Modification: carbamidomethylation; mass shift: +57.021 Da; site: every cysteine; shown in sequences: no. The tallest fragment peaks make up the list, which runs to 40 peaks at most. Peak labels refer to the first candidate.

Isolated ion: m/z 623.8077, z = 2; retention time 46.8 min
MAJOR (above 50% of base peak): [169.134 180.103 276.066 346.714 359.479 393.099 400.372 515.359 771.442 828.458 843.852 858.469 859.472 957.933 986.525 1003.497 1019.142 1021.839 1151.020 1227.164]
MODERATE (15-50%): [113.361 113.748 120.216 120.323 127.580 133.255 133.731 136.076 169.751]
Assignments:
| m/z | ion |
|---|---|
| 771.442 | y7 |
| 858.469 | y8 |
| 276.066 | b2 |
Possible peptides: {"CDISPEASIVR": "probable, 90%"}
Molecular formula: C51H87N15O19S; Error: -1.2 ppm; Precursor neutral mass: 1245.601 Da; Order not shown by the fragments: C1-D2, P5-R11

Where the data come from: Species sampled: Plasmodium berghei ANKA. The sample: strain: ANKA. Cleaved with trypsin. Tandem mass spectra were obtained on Orbitrap Fusion Lumos.